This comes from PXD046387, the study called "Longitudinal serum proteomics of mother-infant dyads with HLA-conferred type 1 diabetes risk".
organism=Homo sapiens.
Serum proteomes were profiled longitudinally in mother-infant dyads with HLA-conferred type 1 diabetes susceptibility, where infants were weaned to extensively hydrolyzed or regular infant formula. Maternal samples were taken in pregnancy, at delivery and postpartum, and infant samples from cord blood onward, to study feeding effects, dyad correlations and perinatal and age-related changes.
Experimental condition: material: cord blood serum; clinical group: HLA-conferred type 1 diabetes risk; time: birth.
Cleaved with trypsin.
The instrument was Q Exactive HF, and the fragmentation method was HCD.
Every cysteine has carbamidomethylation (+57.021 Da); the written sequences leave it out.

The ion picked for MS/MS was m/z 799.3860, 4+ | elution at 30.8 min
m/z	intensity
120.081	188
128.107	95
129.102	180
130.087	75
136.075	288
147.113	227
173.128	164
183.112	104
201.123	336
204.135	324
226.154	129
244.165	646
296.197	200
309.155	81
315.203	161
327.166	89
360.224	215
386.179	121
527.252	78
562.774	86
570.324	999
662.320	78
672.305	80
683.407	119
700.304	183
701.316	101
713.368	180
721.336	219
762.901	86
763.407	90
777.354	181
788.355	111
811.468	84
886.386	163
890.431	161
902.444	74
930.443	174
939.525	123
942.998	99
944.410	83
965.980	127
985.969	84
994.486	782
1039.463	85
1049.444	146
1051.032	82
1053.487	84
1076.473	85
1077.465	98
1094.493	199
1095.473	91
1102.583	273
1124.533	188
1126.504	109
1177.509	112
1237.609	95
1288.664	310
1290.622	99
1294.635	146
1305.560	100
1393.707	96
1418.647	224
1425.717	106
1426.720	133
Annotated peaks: 147.11 -> y1 | 244.17 -> y2 | 315.20 -> y3 | 570.32 -> y6 | 683.41 -> y7 | 811.47 -> y8 | 939.53 -> y9 | 1102.58 -> y10 | 1288.66 -> y11 | 1425.72 -> y12 | 713.37 -> y12^2 | 762.90 -> y13^2 | 965.98 -> y17^2 | 994.49 -> y18^2 | 1051.03 -> y19^2 | 201.12 -> b2 | 662.32 -> b6 | 129.10 -> y1-18 | 130.09 -> y1-17 | 226.15 -> y2-18 | 985.97 -> y18-17^2 | 183.11 -> b2-18 | 296.20 -> b3-18 | 788.36 -> b8-18 | 1076.47 -> b11-18 | 173.13 -> a2 | 327.17 -> internal-PGTA | 136.08 -> imm. Y | 763.41 -> y13^2 13C | 1426.72 -> y12 13C
Candidate: VTISCTGSSSNIGAGYDVHWYQQLPGTAPK (0.99)
Theoretical neutral mass: 3193.5139 Da
Precursor mass error: +0.3 ppm
Cleavages seen: 16 of 29
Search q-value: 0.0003
Source protein: Immunoglobulin lambda variable 1-40 (IGLV1-40, P01703)
Residues: 37-66
Organism: Homo sapiens
Observed mass: 3193.515 Da
Order not shown by the fragments: V1-T2, I3-T6, G7-N11, A14-D17, P25-T27
Likely interfering peptide: RNDYLDIYAIGVGK/2 at m/z 798.92, with 204.14 -> y2 | 360.22 -> y4 | 386.18 -> b3 | 777.35 -> b6 | 890.43 -> b7 | 1124.53 -> b9 | 1294.64 -> b11 | 1393.71 -> b12